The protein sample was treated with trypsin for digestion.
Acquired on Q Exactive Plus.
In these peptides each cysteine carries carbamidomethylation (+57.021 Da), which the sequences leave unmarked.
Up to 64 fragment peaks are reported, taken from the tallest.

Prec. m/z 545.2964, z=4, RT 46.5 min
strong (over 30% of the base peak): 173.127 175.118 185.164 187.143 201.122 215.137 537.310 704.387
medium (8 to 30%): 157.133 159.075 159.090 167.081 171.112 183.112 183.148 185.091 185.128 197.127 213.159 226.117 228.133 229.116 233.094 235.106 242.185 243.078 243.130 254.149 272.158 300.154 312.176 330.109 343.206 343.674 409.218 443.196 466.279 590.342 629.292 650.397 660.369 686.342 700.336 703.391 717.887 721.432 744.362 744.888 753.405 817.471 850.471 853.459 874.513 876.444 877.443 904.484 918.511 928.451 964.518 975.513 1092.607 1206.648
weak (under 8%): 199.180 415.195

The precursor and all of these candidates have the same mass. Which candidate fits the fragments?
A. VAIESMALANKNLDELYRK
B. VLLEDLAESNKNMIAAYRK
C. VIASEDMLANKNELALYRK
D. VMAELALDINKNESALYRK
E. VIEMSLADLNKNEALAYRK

Best fit: E

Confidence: 99%
Ion assignments: a2 185.16 | b2 213.16 | int SLA-H2O 254.15 | int SLA 272.16 | int LAD 300.15 | y3 466.28 | y4 537.31 | y5 650.40 | y11 2+ 660.37 | y12 2+ 717.89 | y6 721.43 | y13-NH3 2+ 744.89 | y13 2+ 753.41 | y7 850.47 | y15 2+ 853.46 | y8 964.52 | y9 1092.61 | y10 1206.65